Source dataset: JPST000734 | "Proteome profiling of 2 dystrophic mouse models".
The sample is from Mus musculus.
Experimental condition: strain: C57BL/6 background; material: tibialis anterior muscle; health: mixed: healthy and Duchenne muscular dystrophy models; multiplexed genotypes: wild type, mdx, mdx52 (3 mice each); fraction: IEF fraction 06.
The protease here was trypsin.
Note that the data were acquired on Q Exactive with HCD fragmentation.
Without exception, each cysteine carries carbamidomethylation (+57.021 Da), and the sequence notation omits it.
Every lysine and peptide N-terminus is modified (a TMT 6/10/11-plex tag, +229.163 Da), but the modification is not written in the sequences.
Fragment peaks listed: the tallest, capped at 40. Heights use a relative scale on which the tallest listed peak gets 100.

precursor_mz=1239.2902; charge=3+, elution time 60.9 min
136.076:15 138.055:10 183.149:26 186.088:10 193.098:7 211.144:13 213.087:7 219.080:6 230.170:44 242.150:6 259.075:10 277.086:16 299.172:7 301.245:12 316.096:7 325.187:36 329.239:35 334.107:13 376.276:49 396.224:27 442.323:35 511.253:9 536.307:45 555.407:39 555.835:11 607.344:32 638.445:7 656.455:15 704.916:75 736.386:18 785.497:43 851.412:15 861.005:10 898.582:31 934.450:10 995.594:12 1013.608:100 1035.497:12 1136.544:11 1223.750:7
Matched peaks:
376.276  y1
536.307  y2
607.344  y3
736.386  y4
851.412  y5
329.239  b1
442.323  b2
555.407  b3
656.455  b4
785.497  b5
898.582  b6
1013.608  b7
1223.750  b9
934.450  y6-CH4SO
1035.497  y7-CH4SO
1136.544  y8-CH4SO
638.445  b4-H2O
995.594  b7-H2O
301.245  a1
183.149  PI-CO internal
186.088  NA internal
211.144  PI internal
213.087  DP internal
219.080  AM(+15.99) internal
242.150  LQ internal
259.075  M(+15.99)E-H2O internal
277.086  M(+15.99)E internal
299.172  INA internal
316.096  M(+15.99)EG-H2O internal
325.187  PIN internal
334.107  M(+15.99)EG internal
396.224  PINA internal
136.076  Imm-Y
230.170  tag ion
Best hit: VIITEIDPINALQAAM(+15.99)EGYEVTTM(+15.99)DEACK
Estimated confidence: highly likely
PTMs: oxidation on M16 and oxidation on M24
Chemical formula: C154[13C]8H265N35[15N]2O55S3
Matched intensity: 86%
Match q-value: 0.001
Neutral mass: 3714.849 Da